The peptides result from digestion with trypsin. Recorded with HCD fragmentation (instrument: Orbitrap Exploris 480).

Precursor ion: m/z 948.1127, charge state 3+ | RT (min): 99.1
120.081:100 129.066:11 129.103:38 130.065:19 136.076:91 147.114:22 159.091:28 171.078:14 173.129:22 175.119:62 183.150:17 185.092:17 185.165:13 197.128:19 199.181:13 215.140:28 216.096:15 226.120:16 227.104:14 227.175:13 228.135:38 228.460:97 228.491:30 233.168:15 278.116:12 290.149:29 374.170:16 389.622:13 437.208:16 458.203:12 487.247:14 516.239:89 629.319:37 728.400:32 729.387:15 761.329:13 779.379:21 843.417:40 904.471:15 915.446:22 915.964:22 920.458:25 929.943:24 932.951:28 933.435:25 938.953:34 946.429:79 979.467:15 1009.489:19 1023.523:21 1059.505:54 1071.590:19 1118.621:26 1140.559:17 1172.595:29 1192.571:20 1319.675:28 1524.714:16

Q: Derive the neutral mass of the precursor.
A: The neutral mass is 2841.316 Da, from (m/z − 1.00728) × 3.

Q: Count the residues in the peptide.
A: 24 residues in total.

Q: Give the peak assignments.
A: 120.081 is imm F, 136.076 is imm Y, 175.119 is y1, 199.181 is internal-LL-CO, 227.104 is internal-PE, 227.175 is internal-LL, 228.135 is b2, 290.149 is y2, 374.170 is internal-PFE, 487.247 is b5, 516.239 is y4, 629.319 is y5, 728.400 is y6, 843.417 is y7, 946.429 is y8, 1059.505 is y9, 1172.595 is y10, 1319.675 is y11

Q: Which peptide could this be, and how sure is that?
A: INSTAPFEEQENYFLLCDVLPEDR
Match confidence: 99%
Other candidates: none